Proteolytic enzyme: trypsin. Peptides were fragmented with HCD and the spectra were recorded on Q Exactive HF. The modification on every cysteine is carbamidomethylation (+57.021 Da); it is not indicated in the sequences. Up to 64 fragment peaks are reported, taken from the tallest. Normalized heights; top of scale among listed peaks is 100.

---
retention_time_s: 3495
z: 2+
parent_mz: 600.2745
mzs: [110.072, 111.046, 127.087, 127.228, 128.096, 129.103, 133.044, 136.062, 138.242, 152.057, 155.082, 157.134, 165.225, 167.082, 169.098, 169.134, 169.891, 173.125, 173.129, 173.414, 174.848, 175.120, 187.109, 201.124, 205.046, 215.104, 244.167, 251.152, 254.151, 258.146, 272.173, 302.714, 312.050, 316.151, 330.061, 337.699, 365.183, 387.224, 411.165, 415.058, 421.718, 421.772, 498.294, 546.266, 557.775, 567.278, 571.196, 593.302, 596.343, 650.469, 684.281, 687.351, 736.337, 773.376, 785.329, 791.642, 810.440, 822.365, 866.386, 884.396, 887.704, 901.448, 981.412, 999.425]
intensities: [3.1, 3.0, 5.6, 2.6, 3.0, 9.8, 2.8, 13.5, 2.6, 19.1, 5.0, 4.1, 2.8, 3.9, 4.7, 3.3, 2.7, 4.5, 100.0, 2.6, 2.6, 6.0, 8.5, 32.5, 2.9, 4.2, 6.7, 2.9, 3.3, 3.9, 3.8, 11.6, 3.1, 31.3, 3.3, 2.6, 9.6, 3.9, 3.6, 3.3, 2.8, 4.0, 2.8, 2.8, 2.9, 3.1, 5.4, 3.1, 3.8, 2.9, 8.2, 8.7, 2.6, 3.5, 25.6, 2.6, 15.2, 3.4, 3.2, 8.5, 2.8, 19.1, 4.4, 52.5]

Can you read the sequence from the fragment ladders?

The neutral mass of the precursor (m/z 600.2745, 2+) is 1198.534 Da.

y-ion ladder, read starting at the C-terminus, from H2O plus a proton (19.018):
y2 244.167: +225.149 = maybe K + P; order not shown
y3 411.165: +166.998 = S(+79.97)
y4 571.196: +160.031 = C(+57.02)
y5 684.281: +113.085 = L/I
y6 785.329: +101.048 = T
y7 884.396: +99.067 = V
y8 999.425: +115.029 = D
Between the last y ion and the whole peptide (MH+): 200.12 = maybe L/I + S, or T + V; order not shown

The b-ion series, read from the N-terminus, with a start of 1.007 (one proton):
b2 201.124: +200.117 = maybe L/I + S, or T + V; order not shown
b3 316.151: +115.027 = D

Putting the steps together: [200.117 Da]DVTLCS[+79.9663][225.149 Da]. This is not a full sequence. Leu and Ile weigh the same, so both are written L.

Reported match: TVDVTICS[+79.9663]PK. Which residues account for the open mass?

200.117: TV, 200.116 by calculation
225.149: PK, 225.148 by calculation
Whole peptide: calculated 1198.530 Da, measured 1198.534.

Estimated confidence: 0.99
Peak identities: {"129.103": "y1-H2O", "133.044": "imm C(cam)", "173.129": "a2", "187.109": "internal VD-CO", "201.124": "b2", "215.104": "internal VD", "244.167": "y2", "316.151": "b3", "411.165": "y3", "571.196": "y4", "684.281": "y5", "687.351": "y6-H3PO4", "785.329": "y6", "866.386": "y7-H2O", "884.396": "y7", "901.448": "y8-H3PO4", "981.412": "y8-H2O", "999.425": "y8"}